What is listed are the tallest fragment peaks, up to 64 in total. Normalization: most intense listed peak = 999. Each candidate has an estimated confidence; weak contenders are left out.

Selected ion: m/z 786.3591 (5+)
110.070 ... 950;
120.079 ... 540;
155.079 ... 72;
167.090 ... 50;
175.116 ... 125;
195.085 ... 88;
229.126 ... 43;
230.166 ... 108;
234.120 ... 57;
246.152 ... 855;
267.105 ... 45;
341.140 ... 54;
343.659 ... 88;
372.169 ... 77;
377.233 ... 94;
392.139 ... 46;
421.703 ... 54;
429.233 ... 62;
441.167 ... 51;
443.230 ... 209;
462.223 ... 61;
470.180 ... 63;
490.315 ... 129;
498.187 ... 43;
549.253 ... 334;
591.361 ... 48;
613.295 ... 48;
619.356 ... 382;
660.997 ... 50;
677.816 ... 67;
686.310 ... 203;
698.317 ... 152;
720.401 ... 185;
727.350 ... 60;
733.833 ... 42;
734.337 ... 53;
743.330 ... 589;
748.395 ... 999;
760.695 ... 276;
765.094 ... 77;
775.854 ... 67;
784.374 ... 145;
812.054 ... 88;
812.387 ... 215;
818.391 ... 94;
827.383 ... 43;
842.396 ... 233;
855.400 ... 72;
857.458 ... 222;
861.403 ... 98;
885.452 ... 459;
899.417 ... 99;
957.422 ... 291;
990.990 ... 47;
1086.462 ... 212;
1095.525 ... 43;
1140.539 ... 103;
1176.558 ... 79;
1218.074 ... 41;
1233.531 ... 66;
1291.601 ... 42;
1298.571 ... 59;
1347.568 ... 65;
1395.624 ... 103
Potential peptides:
#1 (tmt)-FLEEHPGGEEVLREQAGGDATENFEDVGHSTDAR (0.99)
Mods: a TMT 6/10/11-plex tag on the N-terminus | Chemical formula: C163[13C]4H252N47[15N]O62 | Error: -14.1 ppm | Measured neutral mass: 3926.759 Da | Order not shown by the fragments: P6-E9, L12-D19, T21-E22, T31-D32
Fragment assignments: y1 175.12; y2 246.15; y4 462.22; y5 549.25; y6 686.31; y6^2+ 343.66; y7 743.33; y7^2+ 372.17; y8 842.40; y8^2+ 421.70; y9 957.42; y10 1086.46; y11 1233.53; y12 1347.57; b1 377.23; b2 490.32; b3 619.36; b4 748.40; b5 885.45; b5^2+ 443.23; b9^2+ 613.30; b10^2+ 677.82; b11^2+ 727.35; b19^2+ 1140.54; b19^3+ 760.70; b20^3+ 784.37; y2-NH3 229.13; b21-NH3^2+ 1218.07; a3 591.36; a4 720.40; a5 857.46; internal PG 155.08; internal GH-CO 167.09; internal GH 195.09; internal EH 267.11; internal PGGE 341.14; internal FED 392.14; internal HSTD 441.17; internal PGGEE 470.18; immonium H 110.07; immonium F 120.08; whole tag 230.17

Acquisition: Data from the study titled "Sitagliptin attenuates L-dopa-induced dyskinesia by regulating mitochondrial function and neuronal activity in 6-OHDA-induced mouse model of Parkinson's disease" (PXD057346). Species: Mus musculus. Recorded for this sample: run type: fraction series; material: striatum; mixed conditions: vehicle + L-dopa and sitagliptin + L-dopa; fraction: fraction 01. The digest was prepared with trypsin. The spectra come from Orbitrap Exploris 240, and fragmentation was by HCD.